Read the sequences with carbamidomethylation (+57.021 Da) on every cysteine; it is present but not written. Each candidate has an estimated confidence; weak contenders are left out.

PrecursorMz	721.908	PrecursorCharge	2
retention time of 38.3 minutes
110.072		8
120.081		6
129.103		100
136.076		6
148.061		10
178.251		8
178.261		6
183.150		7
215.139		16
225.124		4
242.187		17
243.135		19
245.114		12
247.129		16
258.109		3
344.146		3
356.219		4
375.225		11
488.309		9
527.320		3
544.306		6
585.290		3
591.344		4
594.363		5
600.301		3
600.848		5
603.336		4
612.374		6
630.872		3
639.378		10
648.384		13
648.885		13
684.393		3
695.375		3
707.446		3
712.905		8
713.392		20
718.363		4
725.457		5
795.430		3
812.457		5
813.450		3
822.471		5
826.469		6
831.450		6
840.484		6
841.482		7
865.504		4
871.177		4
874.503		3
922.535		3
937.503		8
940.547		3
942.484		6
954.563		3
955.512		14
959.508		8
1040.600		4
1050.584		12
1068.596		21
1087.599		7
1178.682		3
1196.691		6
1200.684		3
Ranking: {"ELLKQLDDLKVE": "99%"}
Modifications: none
Molecular formula: C64H111N15O22
Intensity explained: 59%
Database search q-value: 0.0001
Source protein: Large ribosomal subunit protein uL29 (RPL35, P42766)
Neutral mass: 1441.801 Da
Residues whose order the peaks leave open: E1-L2
Fragment ions:
110.072		8 ?
120.081		6 ?
129.103		100 ?
136.076		6 ?
148.061		10 y(1)
178.251		8 ?
178.261		6 ?
183.150		7 ?
215.139		16 a(2)
225.124		4 b(2)-H2O
242.187		17 internal LK
243.135		19 b(2)
245.114		12 ?
247.129		16 y(2)
258.109		3 ?
344.146		3 internal LDD
356.219		4 b(3)
375.225		11 y(3)
488.309		9 y(4)
527.320		3 ?
544.306		6 y(9)++
585.290		3 ?
591.344		4 ?
594.363		5 b(5)-H2O
600.301		3 ?
600.848		5 y(10)++
603.336		4 y(5)
612.374		6 b(5)
630.872		3 ?
639.378		10 b(11)-H2O++
648.384		13 b(11)++
648.885		13 b(11)++ M+1
684.393		3 ?
695.375		3 ?
707.446		3 b(6)-H2O
712.905		8 p-H2O++
713.392		20 p-NH3++
718.363		4 y(6)
725.457		5 b(6)
795.430		3 ?
812.457		5 ?
813.450		3 ?
822.471		5 b(7)-H2O
826.469		6 ?
831.450		6 y(7)
840.484		6 b(7)
841.482		7 ?
865.504		4 ?
871.177		4 ?
874.503		3 ?
922.535		3 ?
937.503		8 b(8)-H2O
940.547		3 ?
942.484		6 y(8)-NH3
954.563		3 ?
955.512		14 b(8)
959.508		8 y(8)
1040.600		4 a(9)
1050.584		12 b(9)-H2O
1068.596		21 b(9)
1087.599		7 y(9)
1178.682		3 b(10)-H2O
1196.691		6 b(10)
1200.684		3 y(10)

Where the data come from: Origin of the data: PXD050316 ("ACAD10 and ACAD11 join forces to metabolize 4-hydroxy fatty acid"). Species sampled: Homo sapiens. Experimental condition: material: cell lysate affinity pull-down; extract: anti-HA pull-down. The peptides result from digestion with Glu-C. Acquisition details: instrument Orbitrap Fusion Lumos, fragmentation HCD.